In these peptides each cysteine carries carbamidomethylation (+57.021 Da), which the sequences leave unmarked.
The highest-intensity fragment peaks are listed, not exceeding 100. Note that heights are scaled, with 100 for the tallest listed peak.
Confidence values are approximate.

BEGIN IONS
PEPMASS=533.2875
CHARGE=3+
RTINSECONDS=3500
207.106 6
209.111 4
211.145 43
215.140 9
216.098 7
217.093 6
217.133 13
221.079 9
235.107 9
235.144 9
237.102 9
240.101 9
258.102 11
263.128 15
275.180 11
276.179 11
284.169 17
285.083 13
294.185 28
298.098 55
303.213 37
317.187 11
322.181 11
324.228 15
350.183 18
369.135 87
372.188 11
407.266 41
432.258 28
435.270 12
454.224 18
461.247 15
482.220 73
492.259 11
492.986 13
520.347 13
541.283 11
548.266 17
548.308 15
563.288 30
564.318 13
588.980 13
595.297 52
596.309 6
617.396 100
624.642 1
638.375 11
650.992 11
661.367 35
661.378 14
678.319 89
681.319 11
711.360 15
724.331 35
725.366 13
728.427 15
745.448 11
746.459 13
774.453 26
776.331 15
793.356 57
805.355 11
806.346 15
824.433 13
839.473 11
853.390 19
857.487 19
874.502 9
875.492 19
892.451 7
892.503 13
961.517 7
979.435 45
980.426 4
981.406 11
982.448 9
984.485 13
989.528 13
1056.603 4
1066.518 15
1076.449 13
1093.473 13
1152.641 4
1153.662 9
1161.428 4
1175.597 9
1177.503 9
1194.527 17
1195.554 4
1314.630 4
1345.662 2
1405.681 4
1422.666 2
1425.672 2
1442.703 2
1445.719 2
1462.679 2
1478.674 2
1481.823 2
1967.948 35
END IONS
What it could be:
#1 CHAIIEEQPLLFK | 99%
Modified residues: only the fixed ones | Calculated mass: 1596.8334 Da | Share of listed intensity explained: 35% | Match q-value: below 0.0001 | Observed mass: 1596.841 Da | Order not shown by the fragments: C1-H2, F12-K13
Explained peaks: y2 = 294.19, y3 = 407.27, y4 = 520.35, y5 = 617.40, y6 = 745.45, y7 = 874.50, b2 = 298.10, b3 = 369.14, b4 = 482.22, b5 = 595.30, b6 = 724.33, b7 = 853.39, y6-NH3 = 728.43, y7-NH3 = 857.49, a4 = 454.22, PLL internal = 324.23, HAII internal = 435.27

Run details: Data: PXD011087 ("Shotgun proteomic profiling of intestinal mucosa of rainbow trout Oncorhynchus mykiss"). Source organism: Oncorhynchus mykiss. Posterior intestinal mucosa scraped, pooled from 3 fish, lysed in urea/thiourea/CHAPS buffer, FASP digestion with trypsin/Lys-C, iRT peptides spiked; microflow C18 LC on TripleTOF 5600+, information-dependent acquisition (Top-40) for library, SWATH for quantification. Experimental condition: material: posterior intestinal mucosa; treatment: mock exposure (sterile tryptic soya broth); time: 3 days post exposure; extract: FASP tryptic digest. Proteolytic enzyme: trypsin. Instrument used: TripleTOF 5600.